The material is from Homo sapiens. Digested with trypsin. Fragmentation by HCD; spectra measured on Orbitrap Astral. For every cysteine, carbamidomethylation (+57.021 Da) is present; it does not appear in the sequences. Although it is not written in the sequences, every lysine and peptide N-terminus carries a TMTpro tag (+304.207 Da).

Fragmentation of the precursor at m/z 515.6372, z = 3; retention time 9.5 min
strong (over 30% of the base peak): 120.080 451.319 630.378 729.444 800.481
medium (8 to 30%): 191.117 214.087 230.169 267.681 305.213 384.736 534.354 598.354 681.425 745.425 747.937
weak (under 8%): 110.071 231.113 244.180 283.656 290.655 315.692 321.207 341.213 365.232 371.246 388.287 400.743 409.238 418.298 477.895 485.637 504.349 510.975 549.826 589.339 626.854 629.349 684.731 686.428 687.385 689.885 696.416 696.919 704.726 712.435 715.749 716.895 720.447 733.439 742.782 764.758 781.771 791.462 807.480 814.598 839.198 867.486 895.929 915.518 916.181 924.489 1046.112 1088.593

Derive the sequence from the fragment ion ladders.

Since the precursor at m/z 515.6372 has charge 3+, its neutral mass is 1543.890 Da.

y series, reading in from the C-terminus, initial value water plus a proton (19.018):
y1 451.319: +432.301 = K(+304.21)
y2 598.354: +147.035 = M(+15.99)
y3 745.425: +147.071 = F
y5 915.518: +170.093 = possibly A + V, or G + L/I
The whole peptide (MH+) lies 629.38 above the last y ion, matching a gap (residues unknown)

b series from the N-terminal end, starting value H+ (1.007):
b ion 630.378: +629.371 = a gap (residues unknown)
b ion 729.444: +99.066 = V
b ion 800.481: +71.037 = A
End of the b ladder to MH+ - H2O: 726.41 = a gap (residues unknown)

The steps fix [629.371 Da]VAFM(ox)K, where a mass stands for residues that they leave open.

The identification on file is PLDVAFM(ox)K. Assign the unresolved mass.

The gap of 629.371 is (tmtpro)-PLD, calculated 629.371.
Calculated mass 1543.893 Da; observed 1543.890 Da.

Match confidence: 99%
Annotation: 120.080: F immonium, 305.213: intact tag, 451.319: y1, 534.354: y2-CH4SO, 598.354: y2, 630.378: b3, 681.425: y3-CH4SO, 729.444: b4, 745.425: y3, 800.481: b5, 915.518: y5